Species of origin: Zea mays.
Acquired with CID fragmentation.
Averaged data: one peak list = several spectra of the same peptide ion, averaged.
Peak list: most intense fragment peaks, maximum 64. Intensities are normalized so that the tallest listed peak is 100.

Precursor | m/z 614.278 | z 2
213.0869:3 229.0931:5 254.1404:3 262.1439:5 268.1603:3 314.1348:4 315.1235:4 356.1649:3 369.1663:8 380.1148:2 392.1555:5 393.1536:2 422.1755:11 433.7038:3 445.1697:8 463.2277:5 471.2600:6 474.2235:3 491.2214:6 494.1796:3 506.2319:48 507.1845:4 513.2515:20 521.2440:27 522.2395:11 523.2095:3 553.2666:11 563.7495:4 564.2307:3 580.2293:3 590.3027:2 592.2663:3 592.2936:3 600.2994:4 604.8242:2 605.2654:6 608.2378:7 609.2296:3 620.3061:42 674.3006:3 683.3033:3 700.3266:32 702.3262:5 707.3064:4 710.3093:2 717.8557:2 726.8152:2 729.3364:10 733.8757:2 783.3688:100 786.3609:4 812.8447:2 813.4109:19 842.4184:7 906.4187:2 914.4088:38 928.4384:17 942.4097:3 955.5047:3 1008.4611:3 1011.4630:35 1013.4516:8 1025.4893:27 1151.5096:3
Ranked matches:
1. TDPMYVVC[+57.0215]SR [near certain, 99%]
Modifications: carbamidomethylation on C8; Chemical formula: C51H82N14O17S2; Theoretical neutral mass: 1226.5424 Da; Order not fixed by the main ion series: S9-R10
Identified fragments: 783.3688 [y6] | 506.2319 [y8++] | 620.3061 [y5] | 914.4088 [y7] | 1011.4630 [y8] | 521.2440 [y4] | 422.1755 [y3] | 522.2395 [int. YVVC[+57.0215]] | 445.1697 [b4] | 608.2378 [b5] | 491.2214 [int. PMYV] | 605.2654 [precursor-H2O++] | 392.1555 [int. PMY] | 229.0931 [int. PM] | 262.1439 [y2] | 563.7495 [y9++] | 314.1348 [b3] | 707.3064 [b6] | 507.1845 [int. DPMY] | 213.0869 [int. DP] | 580.2293 [a5] | 393.1536 [int. PMY 13C]